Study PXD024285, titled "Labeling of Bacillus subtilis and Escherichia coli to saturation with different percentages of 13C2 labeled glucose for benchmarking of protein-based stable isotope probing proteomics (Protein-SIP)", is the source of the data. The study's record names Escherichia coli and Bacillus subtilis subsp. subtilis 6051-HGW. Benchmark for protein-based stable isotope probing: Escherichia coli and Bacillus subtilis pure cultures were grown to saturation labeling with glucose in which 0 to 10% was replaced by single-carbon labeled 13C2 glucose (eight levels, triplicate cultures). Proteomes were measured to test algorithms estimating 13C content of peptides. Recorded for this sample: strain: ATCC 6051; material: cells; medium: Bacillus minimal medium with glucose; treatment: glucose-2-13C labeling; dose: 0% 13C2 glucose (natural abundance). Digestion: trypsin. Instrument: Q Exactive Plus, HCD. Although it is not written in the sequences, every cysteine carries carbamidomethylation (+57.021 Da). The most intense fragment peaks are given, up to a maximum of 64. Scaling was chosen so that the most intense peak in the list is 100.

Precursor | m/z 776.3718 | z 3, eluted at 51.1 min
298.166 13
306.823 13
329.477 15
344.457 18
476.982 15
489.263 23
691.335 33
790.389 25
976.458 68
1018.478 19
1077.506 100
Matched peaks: 489.26 y4, 691.34 y6, 790.39 y7, 976.46 y9, 1077.51 y10, 1018.48 y18 2+
Peptide: KYKPNMTCQVTGEVSDDNLK
Conf.: 0.90
Modifications: only the fixed ones
Theoretical neutral mass: 2326.0933 Da
Precursor error: +0.1 ppm
Intensity explained: 78%
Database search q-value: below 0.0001
From protein: Transition state regulatory protein AbrB (abrB, P08874)
Residues: 49-68